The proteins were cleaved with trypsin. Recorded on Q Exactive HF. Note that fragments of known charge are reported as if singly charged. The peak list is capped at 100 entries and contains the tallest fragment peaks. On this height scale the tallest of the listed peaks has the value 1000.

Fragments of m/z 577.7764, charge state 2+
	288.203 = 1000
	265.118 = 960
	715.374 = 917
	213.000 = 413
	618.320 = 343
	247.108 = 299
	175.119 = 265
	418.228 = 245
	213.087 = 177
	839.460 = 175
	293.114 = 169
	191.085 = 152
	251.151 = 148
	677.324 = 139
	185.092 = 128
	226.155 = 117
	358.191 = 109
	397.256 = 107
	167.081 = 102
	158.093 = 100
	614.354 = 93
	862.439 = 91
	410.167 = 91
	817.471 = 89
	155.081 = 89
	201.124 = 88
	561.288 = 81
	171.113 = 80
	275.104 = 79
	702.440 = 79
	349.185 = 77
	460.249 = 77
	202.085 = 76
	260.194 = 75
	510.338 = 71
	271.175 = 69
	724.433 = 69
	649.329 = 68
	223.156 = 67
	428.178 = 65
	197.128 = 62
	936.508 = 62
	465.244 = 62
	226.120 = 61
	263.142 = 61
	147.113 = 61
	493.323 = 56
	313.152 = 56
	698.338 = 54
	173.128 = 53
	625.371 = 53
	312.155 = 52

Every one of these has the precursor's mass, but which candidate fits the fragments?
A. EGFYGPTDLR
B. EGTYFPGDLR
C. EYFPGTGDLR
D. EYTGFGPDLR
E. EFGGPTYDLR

Answer: C
Number of matched b and y ions: 2 for A, 3 for B, 8 for C, 4 for D and 2 for E.

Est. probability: 99%
Fragment matches: {"y2": 288.203, "a2": 265.118, "y7": 715.374, "y6": 618.320, "y1": 175.119, "b2": 293.114, "y7²⁺": 358.191, "y1-NH3": 158.093, "y8": 862.439, "int. PG": 155.081, "b2-H2O": 275.104, "y7-H2O²⁺": 349.185, "y4": 460.249, "y2-NH3": 271.175, "int. PGTGD": 428.178, "int. PGTG": 313.152, "y7-NH3": 698.338}